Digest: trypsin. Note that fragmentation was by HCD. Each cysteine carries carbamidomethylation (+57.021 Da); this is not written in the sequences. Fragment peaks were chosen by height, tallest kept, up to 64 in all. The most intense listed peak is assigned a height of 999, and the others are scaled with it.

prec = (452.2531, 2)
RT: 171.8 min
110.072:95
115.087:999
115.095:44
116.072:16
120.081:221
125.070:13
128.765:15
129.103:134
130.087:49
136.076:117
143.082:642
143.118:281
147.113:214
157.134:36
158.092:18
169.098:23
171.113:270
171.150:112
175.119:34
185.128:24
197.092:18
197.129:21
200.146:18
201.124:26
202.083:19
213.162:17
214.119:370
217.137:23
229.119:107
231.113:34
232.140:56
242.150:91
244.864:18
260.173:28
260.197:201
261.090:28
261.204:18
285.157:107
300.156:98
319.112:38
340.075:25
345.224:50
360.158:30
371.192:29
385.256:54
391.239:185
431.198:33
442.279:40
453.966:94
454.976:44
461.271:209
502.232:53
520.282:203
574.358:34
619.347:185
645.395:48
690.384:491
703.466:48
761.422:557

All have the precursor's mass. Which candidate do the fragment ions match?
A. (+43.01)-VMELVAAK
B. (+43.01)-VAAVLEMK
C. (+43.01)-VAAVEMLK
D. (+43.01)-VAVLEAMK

Best fit: C

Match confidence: 99%
Peak annotations:
a1 115.087
y1-H2O 129.103
y1-NH3 130.087
b1 143.082
int AV-CO 143.118
y1 147.113
int AV 171.113
int VE-CO 201.124
b2 214.119
int VE 229.119
int AAV 242.150
y2 260.197
int EM 261.090
b3 285.157
int AVE 300.156
int VEM 360.158
int AAVE 371.192
y3 391.239
int AVEM 431.198
y4 520.282
y5 619.347
y6 690.384
y7 761.422